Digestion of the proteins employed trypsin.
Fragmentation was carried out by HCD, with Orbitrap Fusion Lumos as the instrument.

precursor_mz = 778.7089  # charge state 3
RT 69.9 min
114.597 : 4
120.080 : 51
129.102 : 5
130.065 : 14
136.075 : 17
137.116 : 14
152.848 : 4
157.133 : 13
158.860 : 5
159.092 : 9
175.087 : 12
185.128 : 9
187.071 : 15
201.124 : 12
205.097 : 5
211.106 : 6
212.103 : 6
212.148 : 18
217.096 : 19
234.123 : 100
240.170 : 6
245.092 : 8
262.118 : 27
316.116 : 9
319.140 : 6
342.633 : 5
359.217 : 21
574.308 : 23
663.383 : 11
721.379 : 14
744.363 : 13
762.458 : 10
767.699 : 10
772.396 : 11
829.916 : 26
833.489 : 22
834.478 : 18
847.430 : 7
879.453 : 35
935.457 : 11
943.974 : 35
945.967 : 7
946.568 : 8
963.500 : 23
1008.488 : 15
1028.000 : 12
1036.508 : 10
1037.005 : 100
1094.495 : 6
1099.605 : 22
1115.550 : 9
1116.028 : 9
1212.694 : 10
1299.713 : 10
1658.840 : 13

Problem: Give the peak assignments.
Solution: Imm-F = 120.080 | y1-18 = 137.116 | GE internal = 187.071 | SL internal = 201.124 | FG internal = 205.097 | y2 = 212.148 | a2 = 234.123 | b2-17 = 245.092 | b2 = 262.118 | GEE internal = 316.116 | b3 = 319.140 | y3 = 359.217 | y5 = 574.308 | y6 = 721.379 | y13^2 = 772.396 | y14^2 = 829.916 | y15^2 = 879.453 | y16-17^2 = 935.457 | y16^2 = 943.974 | y8 = 963.500 | y17^2 = 1008.488 | y18-18^2 = 1028.000 | y18^2 = 1037.005 | y9 = 1099.605 | y10 = 1212.694 | y11 = 1299.713 | y14 = 1658.840

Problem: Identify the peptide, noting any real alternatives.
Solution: NFGEEVDDESLK(+8.01)ELFSQFGK(+8.01)
Posterior probability: 99%

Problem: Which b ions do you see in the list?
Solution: b2 and b3.

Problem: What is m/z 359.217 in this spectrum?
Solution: Peak m/z 359.217 -> y3: the last 3 residues (FGK), charge 1+.

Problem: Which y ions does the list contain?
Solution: y2, y3, y5, y6, y8, y9, y10, y11, y13, y14, y15, y16, y17 and y18.

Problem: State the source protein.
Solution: Polyadenylate-binding protein 4 (PABPC4, Q13310), residues 197 to 216.